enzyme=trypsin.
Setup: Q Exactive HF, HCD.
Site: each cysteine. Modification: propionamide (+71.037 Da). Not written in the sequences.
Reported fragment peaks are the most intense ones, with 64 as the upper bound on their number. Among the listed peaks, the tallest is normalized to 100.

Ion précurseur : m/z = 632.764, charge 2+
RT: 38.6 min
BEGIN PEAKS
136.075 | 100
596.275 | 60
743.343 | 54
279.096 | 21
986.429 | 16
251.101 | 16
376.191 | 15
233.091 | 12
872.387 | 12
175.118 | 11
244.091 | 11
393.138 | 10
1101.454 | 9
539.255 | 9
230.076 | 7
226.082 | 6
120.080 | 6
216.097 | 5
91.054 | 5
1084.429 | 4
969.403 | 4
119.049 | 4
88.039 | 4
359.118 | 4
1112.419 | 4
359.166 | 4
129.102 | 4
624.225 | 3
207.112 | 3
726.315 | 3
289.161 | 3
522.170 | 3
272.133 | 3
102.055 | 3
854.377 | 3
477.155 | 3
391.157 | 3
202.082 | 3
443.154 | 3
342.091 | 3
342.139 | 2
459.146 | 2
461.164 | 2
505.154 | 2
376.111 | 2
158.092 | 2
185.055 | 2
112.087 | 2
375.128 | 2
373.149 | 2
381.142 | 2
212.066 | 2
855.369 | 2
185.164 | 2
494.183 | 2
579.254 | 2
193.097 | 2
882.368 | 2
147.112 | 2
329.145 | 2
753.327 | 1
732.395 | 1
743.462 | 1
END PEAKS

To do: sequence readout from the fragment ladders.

The neutral mass is 1263.513 Da for the 2+ precursor at m/z 632.764.

y ions, from the C-terminus, starting at water plus a proton (19.018):
y1 175.118: +156.100 = R
y2 289.161: +114.043 = N
y3 376.191: +87.030 = S
y4 539.255: +163.064 = Y
y5 596.275: +57.020 = G
y6 743.343: +147.068 = F
y7 872.387: +129.044 = E
y8 986.429: +114.042 = N
y9 1101.454: +115.025 = D
MH+ - last y ion: 163.07 = Y

b fragments, read from the N-terminus, starting with one proton (1.007):
b2 279.096: +278.089 = a gap (could be D + Y, or M + M(+15.99), in either order)
b3 393.138: +114.042 = N

matched_peptide = YDNEFGYSNR; calculated_mass = 1263.516 Da.

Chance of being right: 0.99
Peaks accounted for: 175.12 is y1 +R, 289.16 is y2 +N, 376.19 is y3 +S, 539.26 is y4 +Y, 596.28 is y5 +G, 743.34 is y6 +F, 872.39 is y7 +E, 986.43 is y8 +N, 1101.45 is y9 +D, 279.10 is b2 +YD, 393.14 is b3 +N, 158.09 is y1-17, 272.13 is y2-17, 359.17 is y3-17, 579.25 is y5-17, 726.32 is y6-17, 854.38 is y7-18, 969.40 is y8-17, 1084.43 is y9-17, 375.13 is b3-18, 376.11 is b3-17, 505.15 is b4-17, 251.10 is a2, 202.08 is int SN, 216.10 is int NE-28, 226.08 is int NE-18, 230.08 is int DN, 244.09 is int NE, 359.12 is int DNE, 373.15 is int NEF-18, 391.16 is int NEF, 88.04 is Imm-D, 102.06 is Imm-E, 112.09 is Imm-R-17, 120.08 is Imm-F, 136.08 is Imm-Y